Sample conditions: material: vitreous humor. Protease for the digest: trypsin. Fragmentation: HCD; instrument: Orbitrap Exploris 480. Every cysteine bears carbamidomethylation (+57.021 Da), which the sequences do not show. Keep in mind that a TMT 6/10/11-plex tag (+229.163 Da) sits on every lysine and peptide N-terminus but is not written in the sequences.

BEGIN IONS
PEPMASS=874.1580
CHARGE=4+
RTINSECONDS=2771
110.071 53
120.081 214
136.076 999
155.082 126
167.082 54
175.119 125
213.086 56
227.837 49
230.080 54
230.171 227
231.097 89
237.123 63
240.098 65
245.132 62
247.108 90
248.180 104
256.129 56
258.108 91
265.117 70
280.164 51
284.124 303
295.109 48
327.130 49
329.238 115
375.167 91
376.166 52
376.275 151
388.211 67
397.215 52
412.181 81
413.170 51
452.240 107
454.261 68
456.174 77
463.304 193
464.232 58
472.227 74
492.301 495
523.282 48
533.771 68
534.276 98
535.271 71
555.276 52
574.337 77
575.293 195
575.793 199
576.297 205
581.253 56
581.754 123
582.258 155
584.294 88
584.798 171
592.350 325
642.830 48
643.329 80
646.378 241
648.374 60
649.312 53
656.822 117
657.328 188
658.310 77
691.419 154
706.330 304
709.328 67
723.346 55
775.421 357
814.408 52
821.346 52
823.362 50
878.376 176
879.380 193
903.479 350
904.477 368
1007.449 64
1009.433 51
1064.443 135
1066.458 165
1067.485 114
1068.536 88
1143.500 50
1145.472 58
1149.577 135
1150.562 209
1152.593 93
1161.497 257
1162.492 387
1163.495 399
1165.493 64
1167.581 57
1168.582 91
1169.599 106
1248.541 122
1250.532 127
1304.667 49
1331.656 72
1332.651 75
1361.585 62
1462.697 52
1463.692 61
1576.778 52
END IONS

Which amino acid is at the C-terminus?
That is arginine (R).

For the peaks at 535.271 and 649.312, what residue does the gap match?
The spacing comes out at 114.041. That corresponds to asparagine (N), residue mass 114.043.

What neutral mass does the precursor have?
Using (m/z − 1.00728) × 4, the mass is 3492.603 Da.

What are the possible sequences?
VYPGEQYTYMLLATEEQSPGEGDGNCVTR
Estimated confidence: 99%

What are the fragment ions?
immonium Y (136.08) | y1 (175.12) | whole tag (230.17) | internal PGE (284.12) | b1 (329.24) | internal PGEQ (412.18) | internal PGEGD (456.17) | b2 (492.30) | y4 (535.27) | y11++ (581.25) | b4 (646.38) | y5 (649.31) | y6 (706.33) | b5 (775.42) | y7 (821.35) | y8 (878.38) | y8 M+1 (879.38) | b6 (903.48) | b6 M+1 (904.48) | y10 (1064.44) | y11-H2O (1143.50) | b8-H2O (1149.58) | b8-NH3 (1150.56) | y11 (1161.50) | b8 (1167.58) | y12 (1248.54)

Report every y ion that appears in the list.
y1, y4, y5, y6, y7, y8, y10, y11 and y12.